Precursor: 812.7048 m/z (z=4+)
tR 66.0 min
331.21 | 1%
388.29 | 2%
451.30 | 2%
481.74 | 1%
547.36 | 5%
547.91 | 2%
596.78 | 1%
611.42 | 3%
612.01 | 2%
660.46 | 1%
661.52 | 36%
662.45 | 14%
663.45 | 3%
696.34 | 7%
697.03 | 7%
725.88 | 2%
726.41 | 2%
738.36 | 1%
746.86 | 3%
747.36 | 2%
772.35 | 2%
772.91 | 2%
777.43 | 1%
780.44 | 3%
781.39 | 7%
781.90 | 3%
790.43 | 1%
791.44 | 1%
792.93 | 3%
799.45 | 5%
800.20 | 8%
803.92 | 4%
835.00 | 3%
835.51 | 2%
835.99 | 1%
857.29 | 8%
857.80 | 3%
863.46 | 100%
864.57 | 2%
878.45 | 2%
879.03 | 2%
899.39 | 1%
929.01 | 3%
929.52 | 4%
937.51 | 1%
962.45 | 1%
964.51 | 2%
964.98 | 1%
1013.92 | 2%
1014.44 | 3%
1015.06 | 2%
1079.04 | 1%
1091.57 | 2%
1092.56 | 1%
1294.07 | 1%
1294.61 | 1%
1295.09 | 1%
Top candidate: (tmtpro)-VNSTANAETQATSAFQTQK(tmtpro)PLK(tmtpro) (prob. 99%)
Precursor mass error: -4.0 ppm
Matched intensity: 67%
Source protein: Retinoblastoma-associated protein (RB1, P06400)
Position in protein: 622-643
Species: Homo sapiens
Measured neutral mass: 3246.790 Da
Order taken from the database: V1-E8, T9-A11, Q16-T17, Q18-K19, P20-L21
Ions assigned:
y1+ 451.30
y5++ 611.42
y3+ 661.52
y3+ isotope 662.45
b11++ 696.34
y7++ 725.88
b12++ 746.86
b13-H2O++ 781.39
y8++ 799.45
y9++ 835.00
a6+ or b19+++ 863.46
y10++ 878.45
y11++ 929.01
b17++ 1013.92
b8+ 1091.57
b8+ isotope 1092.56

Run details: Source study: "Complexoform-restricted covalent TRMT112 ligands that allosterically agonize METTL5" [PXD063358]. This sample is of Homo sapiens origin. Sample details: strain: Ramos; material: cells; extract: streptavidin enrichment of probe-labelled proteins (protein-directed ABPP); method: TMT multiplex, MS3, Orbitrap; multiplexed conditions: DMSO or competitors FWG-1A, FWG-1B, FWG-2A, FWG-2B (50 µM, 3 h) followed by alkyne probes FWG-3A, FWG-3B, FWG-4A, FWG-4B (10 µM, 1 h); fraction: 09. Protease for the digest: trypsin. The method of fragmentation was CID. MS2 resolution: low (0.5 m/z tolerance).